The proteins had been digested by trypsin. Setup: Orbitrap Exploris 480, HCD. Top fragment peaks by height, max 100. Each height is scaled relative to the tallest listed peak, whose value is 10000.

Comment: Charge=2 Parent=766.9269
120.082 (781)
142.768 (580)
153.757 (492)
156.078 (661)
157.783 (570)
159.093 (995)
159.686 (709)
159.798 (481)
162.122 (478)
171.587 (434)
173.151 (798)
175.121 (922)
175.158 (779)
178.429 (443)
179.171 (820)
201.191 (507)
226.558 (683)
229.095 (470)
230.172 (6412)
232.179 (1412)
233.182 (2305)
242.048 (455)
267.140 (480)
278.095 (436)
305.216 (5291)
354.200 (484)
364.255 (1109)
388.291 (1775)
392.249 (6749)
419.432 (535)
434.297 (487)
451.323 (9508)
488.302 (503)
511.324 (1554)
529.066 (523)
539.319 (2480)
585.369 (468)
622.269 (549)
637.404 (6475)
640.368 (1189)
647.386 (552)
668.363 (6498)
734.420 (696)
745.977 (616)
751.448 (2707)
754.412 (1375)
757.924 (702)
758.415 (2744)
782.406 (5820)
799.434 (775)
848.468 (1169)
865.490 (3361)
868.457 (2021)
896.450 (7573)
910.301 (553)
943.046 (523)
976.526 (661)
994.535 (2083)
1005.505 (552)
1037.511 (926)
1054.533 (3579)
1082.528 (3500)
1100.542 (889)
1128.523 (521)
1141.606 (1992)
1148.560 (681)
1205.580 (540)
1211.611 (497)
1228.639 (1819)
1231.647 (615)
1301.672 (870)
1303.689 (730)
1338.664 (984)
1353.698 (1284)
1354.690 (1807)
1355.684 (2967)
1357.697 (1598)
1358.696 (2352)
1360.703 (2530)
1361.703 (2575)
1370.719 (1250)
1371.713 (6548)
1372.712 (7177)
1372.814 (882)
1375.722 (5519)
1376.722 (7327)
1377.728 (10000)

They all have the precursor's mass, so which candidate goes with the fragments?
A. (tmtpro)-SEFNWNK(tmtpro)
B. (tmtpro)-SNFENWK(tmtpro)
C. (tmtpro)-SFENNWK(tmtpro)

Answer: C
Totals of matched b and y ions: 8 for A, 8 for B and 12 for C.

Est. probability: 99%
Explained peaks: 120.082 = Imm-F | 159.093 = Imm-W | 229.095 = NN internal | 305.216 = cleaved tag | 364.255 = a1 | 392.249 = b1 | 434.297 = y1-NH3 | 451.323 = y1 | 511.324 = a2 | 539.319 = b2 | 637.404 = y2 | 640.368 = a3 | 668.363 = b3 | 734.420 = y3-NH3 | 751.448 = y3 | 754.412 = a4 | 757.924 = precursor-H2O++ | 758.415 = precursor-NH3++ | 782.406 = b4 | 848.468 = y4-NH3 | 865.490 = y4 | 868.457 = a5 | 896.450 = b5 | 976.526 = y5-H2O | 994.535 = y5 | 1054.533 = a6 | 1082.528 = b6 | 1141.606 = y6